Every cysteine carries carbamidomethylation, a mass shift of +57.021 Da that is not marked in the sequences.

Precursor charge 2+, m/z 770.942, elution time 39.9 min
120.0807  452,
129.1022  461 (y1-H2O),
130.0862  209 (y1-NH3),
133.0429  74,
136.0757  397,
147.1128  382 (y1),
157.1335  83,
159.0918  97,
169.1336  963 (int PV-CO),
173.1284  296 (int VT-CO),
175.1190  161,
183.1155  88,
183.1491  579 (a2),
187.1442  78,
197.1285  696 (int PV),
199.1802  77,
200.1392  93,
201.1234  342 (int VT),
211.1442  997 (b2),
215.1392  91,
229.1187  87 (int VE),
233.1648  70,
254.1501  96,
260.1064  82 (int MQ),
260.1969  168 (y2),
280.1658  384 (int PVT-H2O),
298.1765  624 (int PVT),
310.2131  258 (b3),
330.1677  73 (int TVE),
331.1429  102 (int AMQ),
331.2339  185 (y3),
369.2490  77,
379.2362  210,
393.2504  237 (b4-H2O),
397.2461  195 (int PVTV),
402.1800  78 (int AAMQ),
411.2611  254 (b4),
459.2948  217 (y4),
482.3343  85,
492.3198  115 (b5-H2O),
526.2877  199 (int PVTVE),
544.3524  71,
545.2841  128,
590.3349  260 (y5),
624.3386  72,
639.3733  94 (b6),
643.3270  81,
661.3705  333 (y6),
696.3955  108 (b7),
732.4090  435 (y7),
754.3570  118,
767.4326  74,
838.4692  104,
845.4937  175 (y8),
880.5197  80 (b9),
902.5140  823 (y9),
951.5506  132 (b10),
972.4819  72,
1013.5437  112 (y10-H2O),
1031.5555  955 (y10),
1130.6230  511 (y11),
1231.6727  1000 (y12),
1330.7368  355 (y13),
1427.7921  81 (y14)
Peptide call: IPVTVEGLAAMQALK
Confidence in the match: 99%
Modifications: none | Share of listed intensity explained: 82% | Cleavages seen: 14 of 14 | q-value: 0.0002 | Observed mass: 1539.869 Da

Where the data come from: Protease used: trypsin. Acquisition details: instrument Q Exactive HF, fragmentation HCD.